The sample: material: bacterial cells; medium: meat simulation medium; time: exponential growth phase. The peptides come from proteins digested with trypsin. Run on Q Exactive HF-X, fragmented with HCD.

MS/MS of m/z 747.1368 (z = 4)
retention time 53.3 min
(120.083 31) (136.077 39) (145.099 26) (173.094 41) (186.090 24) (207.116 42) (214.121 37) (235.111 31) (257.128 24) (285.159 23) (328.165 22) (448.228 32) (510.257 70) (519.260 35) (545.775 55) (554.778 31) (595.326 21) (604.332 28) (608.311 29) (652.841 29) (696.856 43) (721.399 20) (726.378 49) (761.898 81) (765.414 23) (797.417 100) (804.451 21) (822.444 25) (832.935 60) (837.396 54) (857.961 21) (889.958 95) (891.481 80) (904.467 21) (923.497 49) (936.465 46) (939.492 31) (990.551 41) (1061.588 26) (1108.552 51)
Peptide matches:
#1 ATGGVHN(deam)AQVTAVNAAAFDQAVSSLRPM(ox)GK | likely
#2 ATGGVHNAQ(deam)VTAVNAAAFDQAVSSLRPM(ox)GK | unlikely
Positional isomers that this scan does not fully resolve.
Assigned peaks (first sequence):
120.08	F immonium
145.10	a2
173.09	b2
186.09	internal NA
214.12	internal VN
257.13	internal NAA
285.16	internal AVN
328.17	internal NAAA
448.23	y4
510.26	b11-H2O++
519.26	b11++
545.78	b12-H2O++
554.78	b12++
595.33	y11++
604.33	y5
652.84	y12++
696.86	b15++
726.38	y13++
761.90	y14++
765.41	y15-CH4SO++
797.42	y15++
804.45	y7
832.94	y16++
837.40	b9
857.96	y17-CH4SO++
889.96	y17++
891.48	y8
936.47	b10
939.49	y18++
990.55	y9
1061.59	y10
1108.55	b12